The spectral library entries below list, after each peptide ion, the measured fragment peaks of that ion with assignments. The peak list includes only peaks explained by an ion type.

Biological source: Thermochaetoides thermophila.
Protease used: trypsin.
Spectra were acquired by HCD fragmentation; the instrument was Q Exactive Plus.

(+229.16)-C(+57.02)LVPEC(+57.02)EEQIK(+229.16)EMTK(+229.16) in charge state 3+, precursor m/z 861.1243
230.170	41	whole tag
362.204	7	a1
376.275	14	y1
390.200	25	b1
475.289	9	a2
477.322	7	y2
503.284	44	b2
547.836	7	y5(2+)
574.357	11	a3
602.353	81	b3
604.383	7	y6(2+)
608.364	13	y3
668.406	7	y7(2+)
732.926	8	y8(2+)
737.406	14	y4
828.446	7	b5
855.124	10	p-H2O(3+)
855.452	18	p-NH3(3+)
877.463	13	y10(2+)
922.986	9	b11(2+)
981.508	6	y12-H2O(2+)
987.501	8	b12(2+)
990.511	100	y12(2+)
1040.045	15	y13(2+)
1053.028	6	b13(2+)
1094.662	12	y5
1096.579	8	y14(2+)
1103.559	4	b14(2+)
1117.510	5	b7
1246.562	6	b8
Chance of being right: 99%